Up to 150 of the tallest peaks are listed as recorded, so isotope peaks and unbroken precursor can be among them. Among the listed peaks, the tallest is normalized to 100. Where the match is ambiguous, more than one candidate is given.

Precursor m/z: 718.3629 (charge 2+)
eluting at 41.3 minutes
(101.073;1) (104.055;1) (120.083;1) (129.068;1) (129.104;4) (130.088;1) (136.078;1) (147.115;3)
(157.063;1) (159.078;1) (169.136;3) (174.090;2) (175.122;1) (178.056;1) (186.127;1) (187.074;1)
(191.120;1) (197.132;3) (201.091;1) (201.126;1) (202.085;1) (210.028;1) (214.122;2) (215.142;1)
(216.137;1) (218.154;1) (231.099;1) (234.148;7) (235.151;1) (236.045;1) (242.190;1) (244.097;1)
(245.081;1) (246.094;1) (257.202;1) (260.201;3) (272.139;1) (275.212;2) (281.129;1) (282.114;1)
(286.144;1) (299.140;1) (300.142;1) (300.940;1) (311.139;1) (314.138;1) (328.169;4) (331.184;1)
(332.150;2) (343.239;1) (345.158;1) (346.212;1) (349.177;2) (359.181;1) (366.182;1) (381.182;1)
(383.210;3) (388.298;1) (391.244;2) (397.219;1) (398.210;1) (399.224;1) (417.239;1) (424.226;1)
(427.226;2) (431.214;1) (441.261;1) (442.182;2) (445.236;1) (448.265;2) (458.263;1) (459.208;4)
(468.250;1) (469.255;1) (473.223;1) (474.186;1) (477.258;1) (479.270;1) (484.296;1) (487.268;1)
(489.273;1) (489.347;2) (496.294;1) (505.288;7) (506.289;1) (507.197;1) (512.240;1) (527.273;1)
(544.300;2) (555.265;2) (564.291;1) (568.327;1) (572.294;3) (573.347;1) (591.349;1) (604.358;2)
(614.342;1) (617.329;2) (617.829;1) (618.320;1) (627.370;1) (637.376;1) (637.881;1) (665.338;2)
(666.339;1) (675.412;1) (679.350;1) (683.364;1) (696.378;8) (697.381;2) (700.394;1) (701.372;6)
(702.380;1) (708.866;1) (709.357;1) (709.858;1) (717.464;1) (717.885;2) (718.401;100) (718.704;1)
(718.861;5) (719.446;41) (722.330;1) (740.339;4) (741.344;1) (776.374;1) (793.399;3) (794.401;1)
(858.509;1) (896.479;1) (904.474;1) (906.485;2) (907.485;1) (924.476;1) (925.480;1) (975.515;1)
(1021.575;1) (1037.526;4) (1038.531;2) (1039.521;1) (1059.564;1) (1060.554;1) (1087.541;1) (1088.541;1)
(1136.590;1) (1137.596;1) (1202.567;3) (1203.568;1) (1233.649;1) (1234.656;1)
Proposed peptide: RDVLPDPMYN[Deamidated]SK [high, 99%]
Theoretical neutral mass: 1434.6813 Da
Mass error: +20.8 ppm
Explained intensity: 16%
Measured neutral mass: 1434.711 Da
Order not shown by the fragments: R1-D2, V3-L4, P5-D6
Peak assignments:
147.12	y1
234.15	y2
349.18	y3
512.24	y4
740.34	y6
272.14	b2
484.30	b4
696.38	b6
397.22	b7²⁺
924.48	b8
1087.54	b9
1202.57	b10
129.10	y1-H2O
130.09	y1-NH3
216.14	y2-H2O
332.15	y3-NH3
722.33	y6-H2O
679.35	b6-NH3
896.48	a8
709.36	prec-H2O²⁺
507.20	DPMY internal
104.06	immonium M
136.08	immonium Y
235.15	y2 13C
697.38	b6 13C
709.86	prec-H2O²⁺ 13C
741.34	y6 13C
925.48	b8 13C
1088.54	b9 13C
1203.57	b10 13C

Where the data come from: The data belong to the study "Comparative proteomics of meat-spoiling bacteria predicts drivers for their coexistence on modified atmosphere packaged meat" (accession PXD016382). Conditions of this sample: material: bacterial cells; medium: meat simulation medium; time: exponential growth phase. Protease: trypsin. Mass spectrometer Q Exactive HF-X, fragmentation HCD.